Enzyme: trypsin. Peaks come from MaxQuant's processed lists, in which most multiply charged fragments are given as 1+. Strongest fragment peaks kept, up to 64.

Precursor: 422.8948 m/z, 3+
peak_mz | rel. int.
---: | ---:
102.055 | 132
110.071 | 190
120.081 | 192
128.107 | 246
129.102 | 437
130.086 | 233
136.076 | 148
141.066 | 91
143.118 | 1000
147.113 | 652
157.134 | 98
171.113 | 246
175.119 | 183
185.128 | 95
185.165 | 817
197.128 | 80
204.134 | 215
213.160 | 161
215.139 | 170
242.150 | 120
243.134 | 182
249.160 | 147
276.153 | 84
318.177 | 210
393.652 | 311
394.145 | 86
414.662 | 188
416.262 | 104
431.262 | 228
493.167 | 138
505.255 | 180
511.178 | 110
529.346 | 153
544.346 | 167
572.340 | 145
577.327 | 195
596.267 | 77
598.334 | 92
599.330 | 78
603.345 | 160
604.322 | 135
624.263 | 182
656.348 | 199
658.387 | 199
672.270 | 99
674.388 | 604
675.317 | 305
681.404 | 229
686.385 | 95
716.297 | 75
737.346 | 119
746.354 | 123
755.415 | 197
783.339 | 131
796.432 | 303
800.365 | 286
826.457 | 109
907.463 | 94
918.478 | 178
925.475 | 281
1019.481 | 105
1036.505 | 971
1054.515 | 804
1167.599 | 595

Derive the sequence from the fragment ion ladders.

With m/z 422.8948 and charge 3+, the precursor has a neutral mass of 1265.663 Da.

For the y series, read from the C-terminus and start from water plus a proton (19.018):
y1 147.113: +128.095 = K
y2 204.134: +57.021 = G
y3 318.177: +114.043 = N
y4 431.262: +113.085 = L/I
y5 544.346: +113.084 = L/I
y6 681.404: +137.058 = H
y7 796.432: +115.028 = D
y8 925.475: +129.043 = E
y9 1054.515: +129.040 = E
y10 1167.599: +113.084 = L/I
The whole peptide (MH+) lies 99.07 above the last y ion, matching V

Peptide: VIEEDHIINGK | calculated mass: 1265.662 Da. The steps do not tell L from I, so the letters chosen there are not shown by the ladders.

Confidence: 99%
Annotation: 147.113 [y1+ +K], 204.134 [y2+ +G], 318.177 [y3+ +N], 431.262 [y4+ +I], 544.346 [y5+ +I], 681.404 [y6+ +H], 796.432 [y7+ +D], 925.475 [y8+ +E], 1054.515 [y9+ +E], 1167.599 [y10+ +I], 213.160 [b2+ +VI], 129.102 [y1-H2O+], 130.086 [y1-NH3+], 907.463 [y8-H2O+], 1036.505 [y9-H2O+], 185.165 [a2+], 215.139 [int(IE-CO)], 243.134 [int(IE)], 511.178 [int(EEDH)], 102.055 [imm. E], 110.071 [imm. H]